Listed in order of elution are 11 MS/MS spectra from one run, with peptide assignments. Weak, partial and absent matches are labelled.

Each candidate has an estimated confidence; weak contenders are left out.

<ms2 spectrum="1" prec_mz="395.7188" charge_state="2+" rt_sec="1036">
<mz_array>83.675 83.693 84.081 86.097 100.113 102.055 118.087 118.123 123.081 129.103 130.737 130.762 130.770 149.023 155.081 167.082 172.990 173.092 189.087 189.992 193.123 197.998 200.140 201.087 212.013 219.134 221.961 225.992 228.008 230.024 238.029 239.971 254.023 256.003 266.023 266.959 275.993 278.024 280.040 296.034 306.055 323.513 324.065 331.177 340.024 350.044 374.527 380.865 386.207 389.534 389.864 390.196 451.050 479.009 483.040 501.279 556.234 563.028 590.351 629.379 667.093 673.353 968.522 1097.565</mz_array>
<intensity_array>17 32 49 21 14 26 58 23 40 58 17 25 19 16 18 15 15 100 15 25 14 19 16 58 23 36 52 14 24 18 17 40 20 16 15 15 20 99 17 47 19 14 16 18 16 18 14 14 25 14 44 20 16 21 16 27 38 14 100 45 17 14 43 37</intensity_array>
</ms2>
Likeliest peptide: AEAKATTV
Reliability: 0.80
Alternative assignments: -
Fragment annotation:
mz,ion
84.08,immonium K-NH3
102.06,immonium E
118.09,y1
173.09,a2
201.09,b2
219.13,y2
590.35,y6
673.35,b7

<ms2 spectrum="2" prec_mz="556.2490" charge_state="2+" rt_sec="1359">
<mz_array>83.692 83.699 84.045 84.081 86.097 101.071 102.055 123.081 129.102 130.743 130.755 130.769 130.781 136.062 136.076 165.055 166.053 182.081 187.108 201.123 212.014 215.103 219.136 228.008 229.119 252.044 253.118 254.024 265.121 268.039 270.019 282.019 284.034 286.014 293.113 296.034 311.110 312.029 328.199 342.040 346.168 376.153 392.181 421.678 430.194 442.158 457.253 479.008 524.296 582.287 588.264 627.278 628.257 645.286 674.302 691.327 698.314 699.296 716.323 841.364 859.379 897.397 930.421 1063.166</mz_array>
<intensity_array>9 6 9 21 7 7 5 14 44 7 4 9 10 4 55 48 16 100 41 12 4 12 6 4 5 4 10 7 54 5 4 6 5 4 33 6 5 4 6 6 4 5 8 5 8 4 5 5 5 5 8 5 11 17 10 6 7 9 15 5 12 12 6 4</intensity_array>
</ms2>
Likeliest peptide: DVKESDQGAY
Reliability: 0.90
Alternative assignments: -
Modified residues: none
Fragment annotation:
mz,ion
84.05,immonium E-H2O
84.08,immonium K-NH3
101.07,immonium Q
102.06,immonium E
136.08,immonium Y
182.08,y1
187.11,a2
215.10,b2
253.12,y2
421.68,b8-NH3(2+)
430.19,b8(2+)
674.30,b6
841.36,b8-H2O
859.38,b8
897.40,y8
930.42,b9

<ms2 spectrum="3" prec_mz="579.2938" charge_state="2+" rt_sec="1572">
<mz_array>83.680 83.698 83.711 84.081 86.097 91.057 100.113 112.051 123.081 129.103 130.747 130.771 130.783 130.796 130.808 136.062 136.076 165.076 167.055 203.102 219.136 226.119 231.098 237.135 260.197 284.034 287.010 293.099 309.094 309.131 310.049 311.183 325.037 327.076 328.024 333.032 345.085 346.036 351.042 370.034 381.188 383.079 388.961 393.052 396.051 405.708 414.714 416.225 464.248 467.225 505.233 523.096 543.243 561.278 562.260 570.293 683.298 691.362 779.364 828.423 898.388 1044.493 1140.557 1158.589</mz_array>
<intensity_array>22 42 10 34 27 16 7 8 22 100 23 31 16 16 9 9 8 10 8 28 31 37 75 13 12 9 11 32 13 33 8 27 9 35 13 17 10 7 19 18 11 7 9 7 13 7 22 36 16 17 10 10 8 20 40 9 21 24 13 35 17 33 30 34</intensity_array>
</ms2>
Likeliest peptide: TEVHTDTNKI
Reliability: 0.99
Alternative assignments: -
Modified residues: none
Fragment annotation:
mz,ion
84.08,immonium K-NH3
86.10,immonium L/I
203.10,a2
231.10,b2
260.20,y2
405.71,y7-H2O(2+)
414.71,y7(2+)
464.25,y8(2+)
467.23,b4
505.23,b9-NH3(2+)
570.29,p-H2O(2+)
683.30,b6
691.36,y6
828.42,y7
898.39,b8

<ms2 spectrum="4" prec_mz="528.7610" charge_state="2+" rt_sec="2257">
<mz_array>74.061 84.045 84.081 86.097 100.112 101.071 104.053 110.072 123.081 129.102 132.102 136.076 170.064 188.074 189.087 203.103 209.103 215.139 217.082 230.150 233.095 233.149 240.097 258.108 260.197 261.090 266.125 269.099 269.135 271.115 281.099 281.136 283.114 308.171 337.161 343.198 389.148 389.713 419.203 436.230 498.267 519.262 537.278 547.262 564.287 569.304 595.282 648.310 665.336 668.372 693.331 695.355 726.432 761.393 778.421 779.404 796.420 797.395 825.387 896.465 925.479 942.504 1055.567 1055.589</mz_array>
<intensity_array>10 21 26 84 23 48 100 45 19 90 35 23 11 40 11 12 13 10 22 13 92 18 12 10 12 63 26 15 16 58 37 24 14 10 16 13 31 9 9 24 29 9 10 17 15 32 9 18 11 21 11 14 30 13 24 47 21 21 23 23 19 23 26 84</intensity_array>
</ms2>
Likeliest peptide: MEQVAHQTI
Reliability: 0.99
Alternative assignments: -
Modified residues: none
Fragment annotation:
mz,ion
74.06,immonium T
84.05,immonium E-H2O
86.10,immonium L/I
101.07,immonium Q
104.05,immonium M
110.07,immonium H
132.10,y1
209.10,int. AH
215.14,y2-H2O
233.10,a2
233.15,y2
240.10,int. EQ-H2O
258.11,int. EQ
261.09,b2
266.13,int. HQ
308.17,int. VAH
337.16,int. AHQ
343.20,y3-H2O
389.15,b3
389.71,y7-H2O(2+)
436.23,int. QVAH
498.27,y4
569.30,y5
668.37,y6
778.42,y7-H2O
779.40,y7-NH3
925.48,y8

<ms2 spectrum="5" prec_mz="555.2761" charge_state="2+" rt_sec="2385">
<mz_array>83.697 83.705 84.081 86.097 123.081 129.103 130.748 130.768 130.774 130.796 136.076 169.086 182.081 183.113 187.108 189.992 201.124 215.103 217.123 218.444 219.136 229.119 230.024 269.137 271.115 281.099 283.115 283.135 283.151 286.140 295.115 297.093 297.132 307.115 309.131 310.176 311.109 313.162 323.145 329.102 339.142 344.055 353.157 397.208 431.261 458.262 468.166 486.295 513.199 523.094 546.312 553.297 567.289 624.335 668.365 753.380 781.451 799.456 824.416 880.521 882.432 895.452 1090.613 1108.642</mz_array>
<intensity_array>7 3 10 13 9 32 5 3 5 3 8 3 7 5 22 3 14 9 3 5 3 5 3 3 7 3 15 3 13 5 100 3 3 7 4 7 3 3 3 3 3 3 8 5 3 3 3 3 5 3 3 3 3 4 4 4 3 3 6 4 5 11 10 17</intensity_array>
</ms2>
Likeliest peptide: DVAAEAGVSKY
Reliability: 0.99
Alternative assignments: -
Modified residues: none
Fragment annotation:
mz,ion
84.08,immonium K-NH3
136.08,immonium Y
182.08,y1
187.11,a2
215.10,b2
286.14,b3
310.18,y2
397.21,y3
553.30,y5
624.34,y6
753.38,y7
824.42,y8
895.45,y9

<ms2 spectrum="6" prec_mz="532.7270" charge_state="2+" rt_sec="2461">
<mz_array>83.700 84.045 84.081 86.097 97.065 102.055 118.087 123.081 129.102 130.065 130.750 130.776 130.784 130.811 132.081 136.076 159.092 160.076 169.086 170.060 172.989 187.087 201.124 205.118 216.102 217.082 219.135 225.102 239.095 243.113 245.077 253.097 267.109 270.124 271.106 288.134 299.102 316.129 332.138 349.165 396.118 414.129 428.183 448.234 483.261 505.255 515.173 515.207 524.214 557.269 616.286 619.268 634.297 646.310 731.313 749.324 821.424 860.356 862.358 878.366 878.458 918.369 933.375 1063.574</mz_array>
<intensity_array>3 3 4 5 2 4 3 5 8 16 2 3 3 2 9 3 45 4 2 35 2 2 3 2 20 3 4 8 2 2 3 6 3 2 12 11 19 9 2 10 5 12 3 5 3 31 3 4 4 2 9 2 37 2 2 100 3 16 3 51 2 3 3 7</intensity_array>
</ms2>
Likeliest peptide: WEDEGVRAC
Reliability: 0.99
Alternative assignments: -
Modified residues: none
Fragment annotation:
mz,ion
84.05,immonium E-H2O
102.06,immonium E
159.09,immonium W
217.08,int. ED-CO
245.08,int. ED
288.13,a2
316.13,b2
332.14,y3-NH3
349.17,y3
428.18,b7-NH3(2+)
448.23,y4
505.26,y5
524.21,p-NH3(2+)
616.29,y6-H2O
634.30,y6
731.31,y7-H2O
749.32,y7
860.36,y8-H2O
878.37,y8

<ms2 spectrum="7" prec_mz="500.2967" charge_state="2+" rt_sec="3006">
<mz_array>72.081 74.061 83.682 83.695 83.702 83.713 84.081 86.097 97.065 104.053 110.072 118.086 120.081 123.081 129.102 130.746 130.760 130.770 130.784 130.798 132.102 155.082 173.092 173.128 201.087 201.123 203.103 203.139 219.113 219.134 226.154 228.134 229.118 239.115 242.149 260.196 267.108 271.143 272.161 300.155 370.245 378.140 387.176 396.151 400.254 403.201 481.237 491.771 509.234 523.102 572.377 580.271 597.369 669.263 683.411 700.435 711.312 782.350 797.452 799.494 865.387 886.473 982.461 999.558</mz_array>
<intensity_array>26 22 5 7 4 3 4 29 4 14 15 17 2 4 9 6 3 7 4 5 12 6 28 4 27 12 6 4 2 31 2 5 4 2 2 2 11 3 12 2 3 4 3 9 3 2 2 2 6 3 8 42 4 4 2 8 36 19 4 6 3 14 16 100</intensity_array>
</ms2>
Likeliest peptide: AEVQKLQAL
Reliability: 0.90
Alternative assignments: AEVKKPGATV - 0.10
More than one sequence is compatible with the scan.
Modified residues: none
Fragment annotation for the leading candidate:
mz,ion
72.08,immonium V
84.08,immonium K-NH3
86.10,immonium L/I
132.10,y1
173.09,a2
201.09,b2
203.14,y2
272.16,a3
300.16,b3
370.25,int. QKL
400.25,y7(2+)
572.38,y5
683.41,y6-NH3
700.44,y6
797.45,b7
Likely interfering peptide: HEEIAMATV [z=2] - y1 118.09, y2 219.13, b2 267.11, b3 396.15, b4 509.23, b5 580.27, b6 711.31, b7 782.35

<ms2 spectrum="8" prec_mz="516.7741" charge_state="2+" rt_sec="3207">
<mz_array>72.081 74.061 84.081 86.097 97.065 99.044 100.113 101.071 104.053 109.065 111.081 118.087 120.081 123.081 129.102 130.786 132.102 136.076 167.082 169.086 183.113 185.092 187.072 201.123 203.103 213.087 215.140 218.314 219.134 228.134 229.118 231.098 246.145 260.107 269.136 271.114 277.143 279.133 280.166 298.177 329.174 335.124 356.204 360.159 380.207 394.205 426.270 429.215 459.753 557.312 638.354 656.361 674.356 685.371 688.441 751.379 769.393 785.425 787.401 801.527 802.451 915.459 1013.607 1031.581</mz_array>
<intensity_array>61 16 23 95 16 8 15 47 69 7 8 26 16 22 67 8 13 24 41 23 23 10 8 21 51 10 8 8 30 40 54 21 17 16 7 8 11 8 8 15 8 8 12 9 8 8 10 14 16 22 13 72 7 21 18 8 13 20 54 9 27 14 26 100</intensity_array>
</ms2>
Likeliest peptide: TEKPSLMQV
Reliability: 0.99
Alternative assignments: -
Modified residues: none
Fragment annotation:
mz,ion
72.08,immonium V
74.06,a1
84.08,immonium K-NH3
86.10,immonium L/I
101.07,immonium Q
104.05,immonium M
118.09,y1
167.08,int. PS-H2O
183.11,int. SL-H2O
185.09,int. PS
201.12,int. SL
203.10,a2
213.09,b2-H2O
228.13,y2-H2O
229.12,y2-NH3
231.10,b2
246.15,y2
260.11,int. MQ
280.17,int. PSL-H2O
298.18,int. PSL
360.16,y3-NH3
394.21,b7(2+)
426.27,int. KPSL
429.22,int. PSLM
638.35,b6-H2O
656.36,b6
674.36,y6
769.39,b7-H2O
785.43,y7-NH3
787.40,b7
802.45,y7
915.46,b8

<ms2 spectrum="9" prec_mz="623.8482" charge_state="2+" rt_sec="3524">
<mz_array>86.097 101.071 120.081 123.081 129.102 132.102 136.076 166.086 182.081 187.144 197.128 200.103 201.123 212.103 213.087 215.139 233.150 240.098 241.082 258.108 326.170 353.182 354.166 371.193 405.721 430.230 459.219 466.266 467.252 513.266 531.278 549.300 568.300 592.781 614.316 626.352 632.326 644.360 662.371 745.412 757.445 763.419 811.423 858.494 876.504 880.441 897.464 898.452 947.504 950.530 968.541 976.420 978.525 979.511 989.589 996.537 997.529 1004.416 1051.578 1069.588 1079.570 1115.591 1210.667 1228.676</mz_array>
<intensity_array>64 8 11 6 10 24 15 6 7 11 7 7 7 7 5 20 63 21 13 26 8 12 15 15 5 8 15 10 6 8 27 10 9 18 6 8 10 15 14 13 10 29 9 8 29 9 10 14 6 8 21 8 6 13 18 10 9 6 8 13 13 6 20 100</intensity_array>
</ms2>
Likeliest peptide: QEILTKDSVTI
Reliability: 0.99
Alternative assignments: -
Modified residues: none
Fragment annotation:
mz,ion
86.10,immonium L/I
101.07,a1
132.10,y1
201.12,int. VT
215.14,y2-H2O
233.15,y2
240.10,b2-H2O
241.08,b2-NH3
258.11,b2
353.18,b3-H2O
354.17,b3-NH3
371.19,b3
405.72,b7-H2O(2+)
430.23,int. KDSV
466.27,b4-H2O
467.25,b4-NH3
549.30,b10-H2O(2+)
568.30,b5-NH3
644.36,y6-H2O
662.37,y6
745.41,y7-H2O
763.42,y7
811.42,b7-NH3
858.49,y8-H2O
876.50,y8
897.46,b8-H2O
898.45,b8-NH3
989.59,y9
996.54,b9-H2O
997.53,b9-NH3
1115.59,b10

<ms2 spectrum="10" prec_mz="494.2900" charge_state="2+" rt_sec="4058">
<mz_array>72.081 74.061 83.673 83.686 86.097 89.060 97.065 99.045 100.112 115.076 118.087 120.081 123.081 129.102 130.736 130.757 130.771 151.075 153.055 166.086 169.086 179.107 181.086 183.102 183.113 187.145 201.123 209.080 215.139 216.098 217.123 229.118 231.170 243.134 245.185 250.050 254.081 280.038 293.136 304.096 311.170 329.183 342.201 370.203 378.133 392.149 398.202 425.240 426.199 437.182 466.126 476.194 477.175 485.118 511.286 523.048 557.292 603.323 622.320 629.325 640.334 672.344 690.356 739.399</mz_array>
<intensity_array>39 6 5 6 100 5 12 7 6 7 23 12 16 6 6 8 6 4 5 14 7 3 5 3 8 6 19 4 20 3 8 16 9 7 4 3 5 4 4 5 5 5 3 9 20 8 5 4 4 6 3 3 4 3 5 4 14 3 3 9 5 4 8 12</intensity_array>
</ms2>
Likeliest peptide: VEISQVTIV
Reliability: 0.98
Alternative assignments: -
Modified residues: none
Fragment annotation:
mz,ion
72.08,immonium V
74.06,immonium T
86.10,immonium L/I
118.09,y1
187.15,int. TI-CO
201.12,a2
215.14,int. TI
216.10,int. SQ
229.12,b2
231.17,y2
243.13,int. EI
311.17,int. ISQ-H2O
329.18,int. ISQ
342.20,b3
557.29,b5
739.40,b7-H2O

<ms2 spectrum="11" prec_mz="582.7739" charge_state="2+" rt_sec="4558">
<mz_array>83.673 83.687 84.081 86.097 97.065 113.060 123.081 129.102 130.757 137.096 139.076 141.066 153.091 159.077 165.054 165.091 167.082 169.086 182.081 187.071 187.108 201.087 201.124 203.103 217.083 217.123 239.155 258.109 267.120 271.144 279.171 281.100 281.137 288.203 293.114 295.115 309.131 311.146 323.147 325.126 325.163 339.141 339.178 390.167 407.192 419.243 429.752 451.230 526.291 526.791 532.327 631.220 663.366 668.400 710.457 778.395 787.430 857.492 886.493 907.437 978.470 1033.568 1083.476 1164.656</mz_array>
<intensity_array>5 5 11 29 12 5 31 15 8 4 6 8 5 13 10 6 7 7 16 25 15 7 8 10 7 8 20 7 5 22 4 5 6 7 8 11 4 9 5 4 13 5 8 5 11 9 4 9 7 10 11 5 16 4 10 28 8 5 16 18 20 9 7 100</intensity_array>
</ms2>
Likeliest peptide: GEAEDMLMRI
Reliability: 0.99
Alternative assignments: -
Modified residues: none
Fragment annotation:
mz,ion
86.10,immonium L/I
159.08,a2
187.07,b2
258.11,b3
288.20,y2
419.24,y3
532.33,y4
663.37,y5
778.40,y6
907.44,y7
978.47,y8

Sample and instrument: The biological source of the sample is Homo sapiens. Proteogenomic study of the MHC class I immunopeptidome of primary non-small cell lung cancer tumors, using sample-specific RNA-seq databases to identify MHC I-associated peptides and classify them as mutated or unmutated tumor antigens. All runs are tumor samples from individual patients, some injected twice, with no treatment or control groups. Sample details: material: lung tumor tissue; clinical group: non-small cell lung carcinoma; extract: MHC class I immunoprecipitation (W6/32), eluted peptides. Enzyme: none (no digestion step). Acquisition instrument: orbitrap.